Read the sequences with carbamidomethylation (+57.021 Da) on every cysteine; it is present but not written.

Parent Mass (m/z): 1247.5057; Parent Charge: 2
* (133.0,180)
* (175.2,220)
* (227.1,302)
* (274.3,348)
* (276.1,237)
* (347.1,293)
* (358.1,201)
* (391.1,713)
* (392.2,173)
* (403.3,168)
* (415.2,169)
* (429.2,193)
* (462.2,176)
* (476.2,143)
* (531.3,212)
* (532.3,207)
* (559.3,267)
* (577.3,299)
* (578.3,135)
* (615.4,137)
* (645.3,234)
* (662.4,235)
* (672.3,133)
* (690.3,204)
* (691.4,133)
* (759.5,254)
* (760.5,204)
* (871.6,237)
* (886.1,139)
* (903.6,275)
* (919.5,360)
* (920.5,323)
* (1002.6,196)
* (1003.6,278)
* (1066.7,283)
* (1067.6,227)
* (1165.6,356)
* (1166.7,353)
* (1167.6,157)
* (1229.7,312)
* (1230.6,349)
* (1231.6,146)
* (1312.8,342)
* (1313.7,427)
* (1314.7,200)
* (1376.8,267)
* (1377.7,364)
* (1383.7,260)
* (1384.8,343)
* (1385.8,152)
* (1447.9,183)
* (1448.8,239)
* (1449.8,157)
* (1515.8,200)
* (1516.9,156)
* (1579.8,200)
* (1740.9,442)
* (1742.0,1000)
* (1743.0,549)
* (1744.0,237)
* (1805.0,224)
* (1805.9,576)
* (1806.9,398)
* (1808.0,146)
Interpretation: GECDDLPEMAFYM[Oxidation]CGGLEEVR - almost certain
Mods: oxidation on M13
Formula: C103H156N26O38S4
Calculated monoisotopic mass: 2492.9957 Da
Mass error: +0.5 ppm
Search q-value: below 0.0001
From protein: ATP synthase subunit beta (ATPB, A0A125YYY5)
Location: 526-546
Protein's organism: Toxoplasma gondii
Precursor neutral mass: 2492.997 Da
Marked peaks:
y(1)	175.2
y(2)	274.3
b(3)	347.1
y(3)	403.3
b(4)	462.2
b(5)-H2O	559.3
b(5)	577.3
b(5) M+1	578.3
y(10)^2	615.4
a(6)	662.4
b(6)-H2O	672.3
b(6)	690.3
y(7)	759.5
y(8)	919.5
y(9)	1066.7
y(9) M+1	1067.6
y(10)	1229.7
y(11)	1376.8
y(12)	1447.9
y(15)	1805.0

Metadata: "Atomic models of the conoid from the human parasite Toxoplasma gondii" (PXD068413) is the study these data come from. The biological material was derived from Toxoplasma gondii. Protease: trypsin. MS/MS acquired on Orbitrap Eclipse. Fragment tolerance: 0.5 m/z.